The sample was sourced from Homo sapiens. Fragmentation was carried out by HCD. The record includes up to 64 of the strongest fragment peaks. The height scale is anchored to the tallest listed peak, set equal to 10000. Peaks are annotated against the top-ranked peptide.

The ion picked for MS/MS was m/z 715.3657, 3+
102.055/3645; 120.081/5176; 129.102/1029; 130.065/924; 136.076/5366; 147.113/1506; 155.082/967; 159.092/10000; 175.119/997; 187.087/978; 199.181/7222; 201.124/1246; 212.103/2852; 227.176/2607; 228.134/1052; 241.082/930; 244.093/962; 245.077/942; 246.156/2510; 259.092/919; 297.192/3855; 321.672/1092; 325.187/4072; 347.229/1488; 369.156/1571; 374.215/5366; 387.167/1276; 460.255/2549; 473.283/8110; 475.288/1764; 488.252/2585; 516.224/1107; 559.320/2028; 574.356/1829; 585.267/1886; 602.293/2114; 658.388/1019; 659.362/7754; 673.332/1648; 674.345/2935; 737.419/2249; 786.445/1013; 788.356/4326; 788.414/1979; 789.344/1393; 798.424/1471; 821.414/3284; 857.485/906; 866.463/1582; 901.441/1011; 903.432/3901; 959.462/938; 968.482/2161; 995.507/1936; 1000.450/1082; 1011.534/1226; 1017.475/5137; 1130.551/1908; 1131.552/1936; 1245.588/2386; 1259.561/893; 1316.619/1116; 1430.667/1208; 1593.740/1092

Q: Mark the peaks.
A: 246.156 y2+; 374.215 y3+; 473.283 y4+; 659.362 y5+; 903.432 y7+; 1017.475 y8+; 1130.551 y9+; 1245.588 y10+; 1316.619 y11+; 1430.667 y12+; 1593.740 y13+; 959.462 y17++; 227.176 b2+; 321.672 y5-NH3++; 1000.450 y8-NH3+; 788.356 y13-H2O++; 199.181 a2+; 155.082 internal-PG; 212.103 internal-PGG; 228.134 internal-LN; 245.077 internal-DE; 325.187 internal-IPGG; 488.252 internal-PGGIY; 602.293 internal-PGGIYN; 102.055 imm E; 136.076 imm Y; 159.092 imm W; 1131.552 y9+ M+1

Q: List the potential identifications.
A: IIPGGIYNADLNDEWVQRA [99%]